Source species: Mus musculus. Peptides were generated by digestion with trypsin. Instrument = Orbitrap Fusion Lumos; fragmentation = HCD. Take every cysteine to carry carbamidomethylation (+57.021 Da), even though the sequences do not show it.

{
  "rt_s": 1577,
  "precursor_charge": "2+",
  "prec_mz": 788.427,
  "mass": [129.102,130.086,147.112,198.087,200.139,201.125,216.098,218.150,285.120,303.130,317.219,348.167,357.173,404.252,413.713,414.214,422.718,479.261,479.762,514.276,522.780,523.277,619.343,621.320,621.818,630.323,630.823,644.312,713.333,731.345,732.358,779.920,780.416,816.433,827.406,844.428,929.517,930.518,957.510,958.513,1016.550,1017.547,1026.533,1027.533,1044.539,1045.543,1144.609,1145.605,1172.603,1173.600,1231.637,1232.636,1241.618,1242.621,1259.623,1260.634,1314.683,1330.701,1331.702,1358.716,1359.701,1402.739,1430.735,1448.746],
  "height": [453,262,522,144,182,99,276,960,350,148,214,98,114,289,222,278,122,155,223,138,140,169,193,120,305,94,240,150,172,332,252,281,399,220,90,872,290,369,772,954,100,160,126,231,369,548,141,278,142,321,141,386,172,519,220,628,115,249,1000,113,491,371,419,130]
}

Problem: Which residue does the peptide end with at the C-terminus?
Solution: Lysine, written K.

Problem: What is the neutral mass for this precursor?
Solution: A neutral mass of 1574.839 Da follows from (m/z − 1.00728) × 2.

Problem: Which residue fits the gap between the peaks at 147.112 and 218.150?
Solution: It works out to 71.038, which fits alanine (A) (residue mass 71.037).

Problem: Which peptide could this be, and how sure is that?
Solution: RGNNTTSLLSQSVAK - 99%

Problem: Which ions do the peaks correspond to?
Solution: y_1-18 129.102, y_1-17 130.086, y_1 147.112, internal NT-18 198.087, y_2-18 200.139, y_2-17 201.125, internal NT 216.098, y_2 218.150, internal SQS-18 285.120, internal SQS 303.130, y_3 317.219, b_7-18^2 357.173, y_4 404.252, b_8-18^2 413.713, b_8^2 422.718, b_9^2 479.261, b_10^2 522.780, b_10^2 isotope 523.277, y_6 619.343, b_12-18^2 621.320, b_12^2 630.323, b_6 644.312, b_7-18 713.333, b_7 731.345, p-17^2 779.920, p-17^2 isotope 780.416, a_8 816.433, b_8-17 827.406, b_8 844.428, a_9 929.517, b_9 957.510, a_10 1016.550, b_10-18 1026.533, b_10 1044.539, a_11 1144.609, b_11 1172.603, a_12 1231.637, b_12-18 1241.618, b_12-17 1242.621, b_12 1259.623, a_13 1330.701, b_13 1358.716